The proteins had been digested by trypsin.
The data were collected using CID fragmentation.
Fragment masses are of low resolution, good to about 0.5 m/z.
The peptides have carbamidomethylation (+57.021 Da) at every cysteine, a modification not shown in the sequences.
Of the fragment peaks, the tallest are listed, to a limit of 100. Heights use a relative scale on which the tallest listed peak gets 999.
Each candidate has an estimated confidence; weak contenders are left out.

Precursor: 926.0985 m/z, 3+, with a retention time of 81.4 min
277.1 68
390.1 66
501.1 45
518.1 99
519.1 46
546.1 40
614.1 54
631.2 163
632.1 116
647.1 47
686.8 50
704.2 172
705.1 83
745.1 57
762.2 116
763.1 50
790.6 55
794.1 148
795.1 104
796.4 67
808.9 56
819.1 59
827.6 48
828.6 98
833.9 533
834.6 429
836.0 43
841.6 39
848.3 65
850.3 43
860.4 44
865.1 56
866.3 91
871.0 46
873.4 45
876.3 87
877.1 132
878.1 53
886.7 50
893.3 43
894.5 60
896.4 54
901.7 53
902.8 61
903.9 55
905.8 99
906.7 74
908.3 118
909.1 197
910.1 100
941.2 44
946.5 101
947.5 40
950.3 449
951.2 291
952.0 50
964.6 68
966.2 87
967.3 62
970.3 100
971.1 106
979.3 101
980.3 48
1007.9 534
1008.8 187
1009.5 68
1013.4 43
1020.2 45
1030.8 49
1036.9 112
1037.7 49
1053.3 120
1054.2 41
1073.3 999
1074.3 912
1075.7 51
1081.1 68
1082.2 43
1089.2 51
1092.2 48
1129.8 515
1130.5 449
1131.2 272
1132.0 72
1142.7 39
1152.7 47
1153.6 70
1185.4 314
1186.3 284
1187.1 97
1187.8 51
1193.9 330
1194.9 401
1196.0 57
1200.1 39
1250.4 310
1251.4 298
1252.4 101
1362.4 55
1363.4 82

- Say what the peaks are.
  y6+	704.2
y7+	819.1
y8+	966.2
y11++	686.8
y13++	808.9
y14++	866.3
y15++	901.7
y16++	950.3
y17++	1007.9
y18++	1073.3
y19++	1129.8
y20++	1193.9
y21++	1250.4
y21+++	833.9
b2+	277.1
b3+	390.1
b4+	518.1
b5+	631.2
b6+	762.2
b7+	877.1
b14++	848.3
b15++	905.8
b16++	979.3
b17++	1036.9
b4-NH3+	501.1
b16-H2O++	970.3
b4+ M+1	519.1
y6+ M+1	705.1
b6+ M+1	763.1
b7+ M+1	878.1
y8+ M+1	967.3

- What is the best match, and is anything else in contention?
  - LYIQIMDPADEDKYDFDPLDMTK, probability 0.99

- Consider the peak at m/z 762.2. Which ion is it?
  Peak at m/z 762.2, assigned b6+: the first 6 residues (LYIQIM), charge 1+.

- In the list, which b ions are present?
  b2, b3, b4, b5, b6, b7, b14, b15, b16 and b17.